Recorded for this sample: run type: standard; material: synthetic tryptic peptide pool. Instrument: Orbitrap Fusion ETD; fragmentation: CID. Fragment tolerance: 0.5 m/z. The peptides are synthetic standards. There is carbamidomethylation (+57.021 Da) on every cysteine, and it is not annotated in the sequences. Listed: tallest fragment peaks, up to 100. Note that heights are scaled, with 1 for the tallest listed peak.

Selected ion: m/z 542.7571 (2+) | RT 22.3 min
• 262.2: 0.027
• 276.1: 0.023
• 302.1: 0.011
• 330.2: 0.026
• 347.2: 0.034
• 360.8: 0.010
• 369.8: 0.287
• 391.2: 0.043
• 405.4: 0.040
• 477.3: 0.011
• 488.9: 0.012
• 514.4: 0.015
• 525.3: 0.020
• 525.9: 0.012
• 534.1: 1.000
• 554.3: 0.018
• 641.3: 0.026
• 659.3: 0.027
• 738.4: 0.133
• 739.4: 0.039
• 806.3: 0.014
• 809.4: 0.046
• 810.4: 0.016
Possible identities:
1. QFAPSYESR | 0.99
Mods: none; Elemental formula: C48H69N13O16; Calculated mass: 1083.4985 Da; Intensity explained: 92%; Bonds covered: 5 of 8; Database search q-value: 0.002; Measured neutral mass: 1083.500 Da; Residues the ladder does not order: Q1-F2, S5-Y6, S8-R9
Identified fragments: 262.2 y2, 276.1 b2, 330.2 b3-NH3, 347.2 b3, 369.8 y6++, 391.2 y3, 405.4 y7++, 534.1 precursor-H2O++, 641.3 y5, 738.4 y6, 739.4 y6 isotope, 809.4 y7, 810.4 y7 isotope